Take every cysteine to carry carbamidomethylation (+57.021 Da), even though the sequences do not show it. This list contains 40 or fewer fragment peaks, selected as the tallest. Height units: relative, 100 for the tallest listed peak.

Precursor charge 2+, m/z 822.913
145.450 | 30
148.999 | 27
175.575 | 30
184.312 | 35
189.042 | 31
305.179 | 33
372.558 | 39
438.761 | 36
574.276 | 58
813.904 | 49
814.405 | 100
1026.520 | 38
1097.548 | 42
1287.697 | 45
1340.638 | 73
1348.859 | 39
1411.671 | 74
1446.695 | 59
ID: VVLADRNEEAGGEASK
Posterior probability: 90%
Alternatives: -
Mods: none
Calculated mass: 1643.8115 Da
Matched intensity: 63%
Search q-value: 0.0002
Taxon: Ferrimicrobium acidiphilum
Observed mass: 1643.811 Da
Order not shown by the fragments: L3-D5, R6-E9, G11-E13, S15-K16
Fragment matches: 305.179: y3; 574.276: y11(2+); 1446.695: y14; 1026.520: b9; 1097.548: b10; 1340.638: b13; 1411.671: b14; 813.904: p-18(2+); 814.405: p-17(2+)

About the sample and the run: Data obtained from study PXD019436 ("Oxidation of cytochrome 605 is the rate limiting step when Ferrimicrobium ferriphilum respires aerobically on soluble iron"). Sample source (organism): Ferrimicrobium acidiphilum DSM 19497. Protease: trypsin. Which instrument and fragmentation? Orbitrap Fusion and HCD.